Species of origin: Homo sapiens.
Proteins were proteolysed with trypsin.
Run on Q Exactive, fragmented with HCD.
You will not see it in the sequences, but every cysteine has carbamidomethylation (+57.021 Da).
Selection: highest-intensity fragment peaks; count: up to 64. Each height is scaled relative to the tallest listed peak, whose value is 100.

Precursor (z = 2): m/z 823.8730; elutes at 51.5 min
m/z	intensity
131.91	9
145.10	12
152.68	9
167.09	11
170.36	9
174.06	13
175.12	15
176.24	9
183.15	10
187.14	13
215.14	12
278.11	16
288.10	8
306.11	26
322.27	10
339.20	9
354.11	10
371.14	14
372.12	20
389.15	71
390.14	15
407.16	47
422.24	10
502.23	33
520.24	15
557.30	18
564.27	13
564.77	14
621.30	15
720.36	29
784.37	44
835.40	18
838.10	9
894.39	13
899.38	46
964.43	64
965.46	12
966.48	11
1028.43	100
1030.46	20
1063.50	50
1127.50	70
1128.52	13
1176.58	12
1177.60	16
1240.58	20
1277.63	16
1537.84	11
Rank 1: W(diox)STLVEDYGM(ox)ELR
Certainty: 85%
Mods: dioxidation on W1 and oxidation on M10
Formula: C71H107N17O26S
Mass error: +1.2 ppm
Share of listed intensity explained: 73%
Cleavages seen: 9 of 12
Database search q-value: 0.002
Residues the ladder does not order: W1-S2, M10-L12
Annotation:
- 175.12: y1
- 564.27: y4
- 621.30: y5
- 784.37: y6
- 899.38: y7
- 1028.43: y8
- 1127.50: y9
- 1240.58: y10
- 306.11: b2
- 407.16: b3
- 520.24: b4
- 557.30: y5-64
- 720.36: y6-64
- 835.40: y7-64
- 964.43: y8-64
- 1063.50: y9-64
- 1176.58: y10-64
- 1277.63: y11-64
- 288.10: b2-18
- 389.15: b3-18
- 502.23: b4-18
- 278.11: a2
- 187.14: int TL-28
- 215.14: int TL